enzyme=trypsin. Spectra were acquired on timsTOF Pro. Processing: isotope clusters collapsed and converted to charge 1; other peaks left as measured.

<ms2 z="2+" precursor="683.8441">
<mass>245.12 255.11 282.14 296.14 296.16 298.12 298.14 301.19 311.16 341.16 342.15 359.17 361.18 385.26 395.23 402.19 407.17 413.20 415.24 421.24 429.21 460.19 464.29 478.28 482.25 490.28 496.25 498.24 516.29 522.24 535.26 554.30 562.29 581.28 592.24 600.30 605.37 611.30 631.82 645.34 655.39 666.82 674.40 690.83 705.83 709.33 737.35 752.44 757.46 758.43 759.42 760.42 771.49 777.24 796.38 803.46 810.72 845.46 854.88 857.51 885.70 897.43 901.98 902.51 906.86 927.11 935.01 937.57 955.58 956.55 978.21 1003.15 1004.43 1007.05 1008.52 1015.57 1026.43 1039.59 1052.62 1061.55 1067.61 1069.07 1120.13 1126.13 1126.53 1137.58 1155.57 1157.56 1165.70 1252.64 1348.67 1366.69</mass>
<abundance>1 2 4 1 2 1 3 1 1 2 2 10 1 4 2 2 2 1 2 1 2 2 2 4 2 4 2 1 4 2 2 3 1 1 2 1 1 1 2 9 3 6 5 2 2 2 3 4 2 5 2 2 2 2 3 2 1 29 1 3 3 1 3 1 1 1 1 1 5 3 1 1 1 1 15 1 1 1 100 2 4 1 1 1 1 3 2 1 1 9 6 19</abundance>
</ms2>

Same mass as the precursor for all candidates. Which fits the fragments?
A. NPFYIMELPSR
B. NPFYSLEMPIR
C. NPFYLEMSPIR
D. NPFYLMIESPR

B (NPFYSLEMPIR). b and y ions that find a matching peak: 6 for A, 10 for B, 7 for C and 6 for D.

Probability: 99%
What each peak is: [(341.16, "b3-H2O"), (342.15, "b3-NH3"), (359.17, "b3"), (385.26, "y3"), (496.25, "y8-NH3(2+)"), (516.29, "y4"), (522.24, "b4"), (592.24, "b5-NH3"), (645.34, "y5"), (737.35, "internal-PFYSLE"), (758.43, "y6"), (845.46, "y7"), (1008.52, "y8"), (1137.58, "y9-H2O"), (1155.57, "y9"), (1252.64, "y10"), (1366.69, "prec")]